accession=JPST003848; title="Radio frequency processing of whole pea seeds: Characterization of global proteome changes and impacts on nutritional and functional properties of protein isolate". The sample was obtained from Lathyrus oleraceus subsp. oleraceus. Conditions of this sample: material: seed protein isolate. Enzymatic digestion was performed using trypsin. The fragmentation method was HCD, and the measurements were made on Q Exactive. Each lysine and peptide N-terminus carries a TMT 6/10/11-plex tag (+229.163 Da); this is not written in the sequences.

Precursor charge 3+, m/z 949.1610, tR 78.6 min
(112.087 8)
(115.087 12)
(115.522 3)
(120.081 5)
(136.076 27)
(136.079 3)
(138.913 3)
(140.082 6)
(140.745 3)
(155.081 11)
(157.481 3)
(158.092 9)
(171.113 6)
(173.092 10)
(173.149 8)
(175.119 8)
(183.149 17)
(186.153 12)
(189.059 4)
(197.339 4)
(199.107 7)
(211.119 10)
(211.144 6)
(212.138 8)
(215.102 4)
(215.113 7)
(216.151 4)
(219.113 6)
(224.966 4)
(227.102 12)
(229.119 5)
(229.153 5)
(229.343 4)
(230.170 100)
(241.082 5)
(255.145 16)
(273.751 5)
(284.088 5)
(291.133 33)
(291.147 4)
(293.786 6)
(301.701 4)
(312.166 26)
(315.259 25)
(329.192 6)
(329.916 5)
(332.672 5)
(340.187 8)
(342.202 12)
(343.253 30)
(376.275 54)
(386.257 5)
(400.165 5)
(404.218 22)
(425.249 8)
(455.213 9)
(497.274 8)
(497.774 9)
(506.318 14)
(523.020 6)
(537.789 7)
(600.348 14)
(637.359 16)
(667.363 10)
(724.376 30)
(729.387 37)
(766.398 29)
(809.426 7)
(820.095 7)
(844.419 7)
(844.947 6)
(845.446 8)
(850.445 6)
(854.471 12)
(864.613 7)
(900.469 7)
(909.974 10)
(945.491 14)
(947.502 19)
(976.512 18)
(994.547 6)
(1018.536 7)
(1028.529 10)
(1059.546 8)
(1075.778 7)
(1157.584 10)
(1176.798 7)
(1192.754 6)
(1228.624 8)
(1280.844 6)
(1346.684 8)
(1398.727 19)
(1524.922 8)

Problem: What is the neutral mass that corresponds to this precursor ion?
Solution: Take the m/z, subtract 1.00728, multiply what remains by 3, and you get 2844.461 Da.

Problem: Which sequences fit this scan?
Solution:
1) LYMEARPLEDGLAEAIDEGTIGPR (confident)

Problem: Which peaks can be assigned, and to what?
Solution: 230.170 -> cleaved tag, 729.387 -> y7, 724.376 -> b10++, 343.253 -> b1, 766.398 -> b4, 136.076 -> immonium Y, 312.166 -> y3-NH3, 315.259 -> a1, 1398.727 -> y14, 976.512 -> b6-NH3, 255.145 -> y2-NH3, 637.359 -> b3, 600.348 -> y6, 506.318 -> b2, 1157.584 -> y11, 1028.529 -> y10, 455.213 -> int PLED, 158.092 -> y1-NH3, 497.774 -> b6++ iso1, 112.087 -> immonium R-NH3, 175.119 -> y1, 497.274 -> b6++, 845.446 -> b13++ iso1, 425.249 -> y4-NH3, 1228.624 -> y12, 340.187 -> int PLE, 809.426 -> b12++, 900.469 -> b14-H2O++, 844.419 -> y8, 844.947 -> b13++, 329.192 -> y3

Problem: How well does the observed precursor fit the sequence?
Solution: Compared with the calculated m/z (949.1583), the error amounts to +2.9 ppm.

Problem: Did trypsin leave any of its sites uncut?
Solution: There are none.

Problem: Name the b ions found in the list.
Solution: b1, b2, b3, b4, b6, b10, b12 and b13.